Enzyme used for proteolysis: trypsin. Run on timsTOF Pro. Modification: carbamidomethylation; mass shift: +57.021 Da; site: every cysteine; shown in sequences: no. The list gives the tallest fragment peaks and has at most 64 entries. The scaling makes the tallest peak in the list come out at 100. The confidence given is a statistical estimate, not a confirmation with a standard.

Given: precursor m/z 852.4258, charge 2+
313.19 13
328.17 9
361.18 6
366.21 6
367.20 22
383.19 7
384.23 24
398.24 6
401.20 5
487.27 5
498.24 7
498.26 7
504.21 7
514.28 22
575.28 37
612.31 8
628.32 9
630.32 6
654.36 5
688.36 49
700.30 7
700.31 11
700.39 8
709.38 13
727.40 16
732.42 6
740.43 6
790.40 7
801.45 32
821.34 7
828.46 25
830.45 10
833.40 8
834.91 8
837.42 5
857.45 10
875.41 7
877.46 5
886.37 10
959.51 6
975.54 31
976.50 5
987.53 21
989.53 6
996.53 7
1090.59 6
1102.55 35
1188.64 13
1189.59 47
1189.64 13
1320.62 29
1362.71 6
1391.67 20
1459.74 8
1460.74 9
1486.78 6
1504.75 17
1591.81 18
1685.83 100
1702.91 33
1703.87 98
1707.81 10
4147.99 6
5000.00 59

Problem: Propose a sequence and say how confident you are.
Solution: QALAMSDWLLDVDAR (very strong, 99%)

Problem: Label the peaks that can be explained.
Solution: 361.18 -> y3 +DAR; 575.28 -> y5 +DV; 688.36 -> y6 +L; 801.45 -> y7 +L; 987.53 -> y8 +W; 1102.55 -> y9 +D; 1189.59 -> y10 +S; 1320.62 -> y11 +M; 1391.67 -> y12 +A; 1504.75 -> y13 +L; 313.19 -> b3 +QAL; 384.23 -> b4 +A; 366.21 -> b4-H2O; 367.20 -> b4-NH3; 498.24 -> b5-NH3; 700.30 -> b7-NH3; 886.37 -> b8-NH3

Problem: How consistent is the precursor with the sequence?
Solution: The theoretical value, m/z 852.4247, yields a relative error of +1.3 ppm.

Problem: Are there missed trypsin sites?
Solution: No site was missed.

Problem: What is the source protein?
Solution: Pyruvate kinase (XAT740_LOCUS15927, A0A814KNN7, Adineta ricciae), residues 834 to 848; the same sequence is also encoded elsewhere (other genes: 16).

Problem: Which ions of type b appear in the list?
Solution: b3 and b4.